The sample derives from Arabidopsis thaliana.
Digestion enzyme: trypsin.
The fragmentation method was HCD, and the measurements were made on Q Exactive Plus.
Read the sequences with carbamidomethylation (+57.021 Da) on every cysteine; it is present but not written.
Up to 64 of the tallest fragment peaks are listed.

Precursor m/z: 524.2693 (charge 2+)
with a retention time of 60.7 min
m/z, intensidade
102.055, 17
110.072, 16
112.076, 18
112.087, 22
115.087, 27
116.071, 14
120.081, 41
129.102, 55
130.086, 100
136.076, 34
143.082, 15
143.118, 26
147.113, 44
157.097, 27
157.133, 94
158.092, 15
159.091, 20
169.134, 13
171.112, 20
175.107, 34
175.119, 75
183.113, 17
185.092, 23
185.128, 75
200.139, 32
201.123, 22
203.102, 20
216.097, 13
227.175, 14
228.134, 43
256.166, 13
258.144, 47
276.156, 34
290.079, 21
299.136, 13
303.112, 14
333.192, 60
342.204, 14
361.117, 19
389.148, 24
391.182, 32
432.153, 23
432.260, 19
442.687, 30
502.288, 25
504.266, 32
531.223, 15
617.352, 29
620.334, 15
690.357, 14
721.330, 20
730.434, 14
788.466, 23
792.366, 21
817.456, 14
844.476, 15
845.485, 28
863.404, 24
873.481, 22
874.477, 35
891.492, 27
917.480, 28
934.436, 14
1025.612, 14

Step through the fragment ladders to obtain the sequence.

Precursor m/z 524.2693 at 2+ works out to 1046.524 Da neutral mass.

y series, C-terminal residue first, counted from water plus a proton (19.018):
y1 147.113: +128.095 = K
y2 333.192: +186.079 = W
y3 432.260: +99.068 = V
y5 721.330: +289.070 = perhaps C(+57.02) + E (order unknown)
y6 792.366: +71.036 = A
y7 863.404: +71.038 = A
y8 934.436: +71.032 = A
Beyond the last y ion, up to the whole peptide (MH+): 113.10 = L/I

b series, read from the N-terminus, beginning at a proton (1.007):
b2 185.128: +184.121 = perhaps A + L/I (order unknown)
b3 256.166: +71.038 = A

Reading, N- to C-terminus: LAAA[289.070 Da]VWK (unresolved stretches are given as masses). Any L could be I.

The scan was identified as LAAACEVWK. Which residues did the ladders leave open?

C[Carbamidomethyl]E accounts for the 289.070 gap (calc. 289.073).
Calculated mass 1046.522 Da; observed 1046.524 Da.

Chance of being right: 0.99
Peaks accounted for: 130.086 = y(1)-NH3; 157.133 = a(2); 185.128 = b(2); 333.192 = y(2); 129.102 = y(1)-H2O; 147.113 = y(1); 389.148 = int(CEV); 863.404 = y(7); 432.153 = int(AACE); 792.366 = y(6); 159.091 = immonium W; 721.330 = y(5); 432.260 = y(3); 361.117 = int(ACE); 102.055 = immonium E; 934.436 = y(8); 303.112 = int(AAC); 256.166 = b(3)